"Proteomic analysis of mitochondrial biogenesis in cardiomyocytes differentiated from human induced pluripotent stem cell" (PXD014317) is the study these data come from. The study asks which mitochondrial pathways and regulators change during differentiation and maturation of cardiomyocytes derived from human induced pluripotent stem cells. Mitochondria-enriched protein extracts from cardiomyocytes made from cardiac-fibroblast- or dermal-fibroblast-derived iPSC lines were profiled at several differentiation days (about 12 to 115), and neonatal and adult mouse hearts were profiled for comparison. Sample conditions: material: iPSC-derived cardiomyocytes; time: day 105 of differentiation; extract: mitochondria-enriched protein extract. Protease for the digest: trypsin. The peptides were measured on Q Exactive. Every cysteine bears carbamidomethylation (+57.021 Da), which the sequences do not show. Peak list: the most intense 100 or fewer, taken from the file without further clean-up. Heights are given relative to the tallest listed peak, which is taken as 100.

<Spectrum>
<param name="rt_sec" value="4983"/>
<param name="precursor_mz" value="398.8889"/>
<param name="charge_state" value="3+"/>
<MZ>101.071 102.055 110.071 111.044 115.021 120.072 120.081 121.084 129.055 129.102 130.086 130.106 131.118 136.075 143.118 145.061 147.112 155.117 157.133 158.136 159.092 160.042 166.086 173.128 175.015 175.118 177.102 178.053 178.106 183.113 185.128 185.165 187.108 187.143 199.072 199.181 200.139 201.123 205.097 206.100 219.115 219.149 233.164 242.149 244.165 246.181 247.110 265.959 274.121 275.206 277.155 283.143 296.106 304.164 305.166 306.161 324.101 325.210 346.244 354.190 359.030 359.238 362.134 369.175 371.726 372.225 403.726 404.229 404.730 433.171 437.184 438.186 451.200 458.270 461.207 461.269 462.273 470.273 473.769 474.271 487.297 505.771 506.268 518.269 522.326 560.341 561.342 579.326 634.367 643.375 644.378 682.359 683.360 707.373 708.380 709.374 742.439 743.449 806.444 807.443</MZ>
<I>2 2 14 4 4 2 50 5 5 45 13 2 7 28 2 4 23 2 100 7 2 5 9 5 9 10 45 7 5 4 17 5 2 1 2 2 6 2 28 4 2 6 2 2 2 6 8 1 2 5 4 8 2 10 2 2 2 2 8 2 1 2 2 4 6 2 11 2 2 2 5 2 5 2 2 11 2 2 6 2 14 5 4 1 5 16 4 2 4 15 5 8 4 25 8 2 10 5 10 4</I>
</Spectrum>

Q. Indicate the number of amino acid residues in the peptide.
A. Residues: 11.

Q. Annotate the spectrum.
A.
120.081  F immonium
121.084  F immonium isotope
129.102  y1-H2O
130.086  y1-NH3
130.106  y1-H2O isotope
147.112  y1
157.133  a2
158.136  a2 isotope
177.102  int(GF-CO)
178.106  int(GF-CO) isotope
185.128  b2
200.139  int(AK)
205.097  int(GF)
206.100  int(GF) isotope
219.115  int(VM[Oxidation]-CO)
242.149  b3
247.110  int(VM[Oxidation])
275.206  y2
304.164  int(GFV)
305.166  int(GFV) isotope
346.244  y3
354.190  y6^2
362.134  int(M[Oxidation]VD)
371.726  y7-CH4SO^2
372.225  y7-CH4SO^2 isotope
403.726  y7^2
404.229  y7^2 isotope
433.171  int(M[Oxidation]VDA)
451.200  int(GFVM[Oxidation])
461.207  int(VM[Oxidation]VD)
461.269  y4
462.273  y4 isotope
470.273  b5-H2O
473.769  y9-CH4SO^2
474.271  y9-CH4SO^2 isotope
505.771  y9^2
506.268  y9^2 isotope
560.341  y5
561.342  y5 isotope
643.375  y6-CH4SO
644.378  y6-CH4SO isotope
707.373  y6
708.380  y6 isotope
742.439  y7-CH4SO
743.449  y7-CH4SO isotope
806.444  y7
807.443  y7 isotope

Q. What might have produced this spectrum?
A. AIGFVM[Oxidation]VDAKK
ID confidence: 0.99